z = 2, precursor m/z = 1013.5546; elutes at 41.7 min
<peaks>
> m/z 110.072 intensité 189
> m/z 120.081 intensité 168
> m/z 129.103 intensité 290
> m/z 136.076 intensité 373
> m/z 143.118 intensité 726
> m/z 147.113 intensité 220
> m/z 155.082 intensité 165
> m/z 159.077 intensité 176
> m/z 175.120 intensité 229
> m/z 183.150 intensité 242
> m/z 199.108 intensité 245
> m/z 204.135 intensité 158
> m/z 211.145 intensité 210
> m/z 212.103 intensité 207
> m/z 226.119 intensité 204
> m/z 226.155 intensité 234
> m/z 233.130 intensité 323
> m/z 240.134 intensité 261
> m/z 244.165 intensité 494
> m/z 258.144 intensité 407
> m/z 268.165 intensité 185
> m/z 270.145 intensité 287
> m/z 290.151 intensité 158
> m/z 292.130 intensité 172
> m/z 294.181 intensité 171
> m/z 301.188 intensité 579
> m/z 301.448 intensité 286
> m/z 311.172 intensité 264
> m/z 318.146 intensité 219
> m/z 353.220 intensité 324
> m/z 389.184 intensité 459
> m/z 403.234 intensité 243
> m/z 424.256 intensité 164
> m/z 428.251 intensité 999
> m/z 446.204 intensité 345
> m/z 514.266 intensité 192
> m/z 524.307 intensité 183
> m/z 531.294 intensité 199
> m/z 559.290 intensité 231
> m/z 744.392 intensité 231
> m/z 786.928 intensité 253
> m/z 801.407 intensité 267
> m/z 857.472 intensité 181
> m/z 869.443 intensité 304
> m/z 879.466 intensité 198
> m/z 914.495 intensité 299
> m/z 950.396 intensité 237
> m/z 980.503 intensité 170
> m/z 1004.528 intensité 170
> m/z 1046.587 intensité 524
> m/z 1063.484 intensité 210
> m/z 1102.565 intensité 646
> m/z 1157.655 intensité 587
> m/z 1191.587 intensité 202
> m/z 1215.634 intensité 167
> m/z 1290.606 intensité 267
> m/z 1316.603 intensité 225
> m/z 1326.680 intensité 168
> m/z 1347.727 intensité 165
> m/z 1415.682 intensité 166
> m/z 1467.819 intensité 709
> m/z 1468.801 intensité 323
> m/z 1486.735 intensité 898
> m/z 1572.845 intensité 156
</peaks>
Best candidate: IGPYQPNVPVGID[Carbamidomethyl]YVIPK
Match probability: 0.35
Annotation:
129.10: y(1)-18
136.08: imm(Y)
143.12: a(2)
147.11: y(1)
226.16: y(2)-18
244.17: y(2)
268.17: b(3)
311.17: internal-PNV
318.15: internal-GPY
353.22: internal-VPVG
389.18: internal-PYQ
446.20: internal-GPYQ
531.29: a(5)
559.29: b(5)
869.44: b(8)
1157.66: y(10)
1467.82: y(13)

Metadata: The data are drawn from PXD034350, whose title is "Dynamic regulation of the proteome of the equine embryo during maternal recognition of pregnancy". The sample analysed here came from Equus caballus. The study examines how the proteome and transcriptome of the equine embryo change during maternal recognition of pregnancy. Embryos were collected by uterine flushing from mares on days 10 to 13 after ovulation, and proteins were compared mainly between small (≤5 mm) and large (≥7 mm) embryos. Sample details: material: embryo (conceptus). Proteins were cut into peptides with trypsin. MS instrument: Q Exactive HF | fragmentation: HCD.